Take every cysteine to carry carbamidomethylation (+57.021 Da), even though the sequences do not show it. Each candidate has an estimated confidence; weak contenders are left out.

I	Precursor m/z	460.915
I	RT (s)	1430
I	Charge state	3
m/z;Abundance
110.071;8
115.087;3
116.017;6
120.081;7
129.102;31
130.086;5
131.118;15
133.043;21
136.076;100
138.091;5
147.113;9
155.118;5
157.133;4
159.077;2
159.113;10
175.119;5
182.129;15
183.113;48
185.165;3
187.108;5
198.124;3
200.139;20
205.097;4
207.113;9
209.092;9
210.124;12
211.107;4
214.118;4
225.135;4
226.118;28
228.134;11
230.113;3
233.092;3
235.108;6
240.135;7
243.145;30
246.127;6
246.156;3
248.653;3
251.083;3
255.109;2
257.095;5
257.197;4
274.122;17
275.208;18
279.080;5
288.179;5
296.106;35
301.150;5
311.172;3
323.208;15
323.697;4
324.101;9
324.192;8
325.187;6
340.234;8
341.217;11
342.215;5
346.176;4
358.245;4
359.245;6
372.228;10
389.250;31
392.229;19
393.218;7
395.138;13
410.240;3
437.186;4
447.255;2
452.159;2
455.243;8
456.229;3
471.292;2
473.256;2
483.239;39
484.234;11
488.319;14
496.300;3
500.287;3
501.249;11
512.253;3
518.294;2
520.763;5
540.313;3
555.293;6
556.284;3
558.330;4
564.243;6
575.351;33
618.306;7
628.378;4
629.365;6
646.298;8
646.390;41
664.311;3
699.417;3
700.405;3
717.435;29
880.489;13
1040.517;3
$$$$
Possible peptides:
1. QVLCYAASVNKK	99%
Monoisotopic mass: 1379.7231 Da; Precursor neutral mass: 1379.723 Da; Stretches of unproven order: Q1-V2
Fragment annotation: 129.102 -> y1-18; 130.086 -> y1-17; 133.043 -> C(cam) immonium; 136.076 -> Y immonium; 147.113 -> y1; 159.077 -> int AS; 159.113 -> int SV-28; 187.108 -> int SV; 200.139 -> a2; 207.113 -> int YA-28; 210.124 -> b2-18; 211.107 -> b2-17; 214.118 -> int VN; 228.134 -> b2; 230.113 -> int AAS; 235.108 -> int YA; 243.145 -> int NK; 246.127 -> int LC-28; 257.197 -> y2-18; 274.122 -> int LC; 275.208 -> y2; 288.179 -> y5(2+); 296.106 -> int CY-28; 301.150 -> int SVN; 323.208 -> b3-18; 323.697 -> y6(2+); 324.101 -> int CY; 324.192 -> b3-17; 341.217 -> b3; 342.215 -> int VNK; 372.228 -> y3-17; 389.250 -> y3; 395.138 -> int CYA; 437.186 -> int LCY; 455.243 -> precursor-17(3+); 471.292 -> y4-17; 473.256 -> a4; 483.239 -> b4-18; 488.319 -> y4; 501.249 -> b4; 512.253 -> y9-17(2+); 520.763 -> y9(2+); 558.330 -> y5-17; 575.351 -> y5; 628.378 -> y6-18; 629.365 -> y6-17; 646.298 -> b5-18; 646.390 -> y6; 664.311 -> b5; 699.417 -> y7-18; 700.405 -> y7-17; 880.489 -> y8; 1040.517 -> y9

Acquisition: Conditions of this sample: run type: standard. Method used for fragmentation: HCD. No biological sample was used; the peptides were synthesised.